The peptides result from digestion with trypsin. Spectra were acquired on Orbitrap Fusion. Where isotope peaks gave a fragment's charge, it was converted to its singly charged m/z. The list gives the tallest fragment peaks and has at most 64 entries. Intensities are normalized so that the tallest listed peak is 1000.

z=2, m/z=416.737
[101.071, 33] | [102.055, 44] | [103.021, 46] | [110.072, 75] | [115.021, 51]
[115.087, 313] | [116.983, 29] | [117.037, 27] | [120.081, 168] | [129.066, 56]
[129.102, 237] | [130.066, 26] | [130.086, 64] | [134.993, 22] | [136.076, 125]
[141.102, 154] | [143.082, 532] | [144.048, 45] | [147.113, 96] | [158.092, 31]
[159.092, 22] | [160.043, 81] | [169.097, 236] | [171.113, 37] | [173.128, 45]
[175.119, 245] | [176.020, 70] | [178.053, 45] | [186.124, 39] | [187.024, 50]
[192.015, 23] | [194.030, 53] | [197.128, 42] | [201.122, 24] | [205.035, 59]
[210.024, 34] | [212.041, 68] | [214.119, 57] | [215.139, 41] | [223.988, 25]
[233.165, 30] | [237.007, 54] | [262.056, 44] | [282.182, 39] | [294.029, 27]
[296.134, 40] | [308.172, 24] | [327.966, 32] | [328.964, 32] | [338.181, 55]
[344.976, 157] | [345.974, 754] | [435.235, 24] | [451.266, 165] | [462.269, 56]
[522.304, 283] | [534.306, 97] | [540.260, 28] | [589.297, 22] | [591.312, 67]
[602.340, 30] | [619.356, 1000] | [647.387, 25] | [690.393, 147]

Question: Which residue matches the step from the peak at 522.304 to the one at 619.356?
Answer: The distance between the peaks is 97.052, which fits the residue mass of proline (P), 97.053.

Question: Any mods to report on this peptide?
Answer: No, there is none to report.

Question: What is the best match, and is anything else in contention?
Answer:
* AAAPAIYR [0.99]

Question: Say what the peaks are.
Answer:
115.087  a2
136.076  immonium Y
141.102  internal AP-CO
143.082  b2
158.092  y1-NH3
169.097  internal AP
175.119  y1
186.124  a3
214.119  b3
282.182  internal PAI
338.181  y2
451.266  y3
522.304  y4
619.356  y5
690.393  y6

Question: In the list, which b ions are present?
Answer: b2 and b3.

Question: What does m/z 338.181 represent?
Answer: The annotation at m/z 338.181 is y2, which stands for the last 2 residues (YR), charge 1+.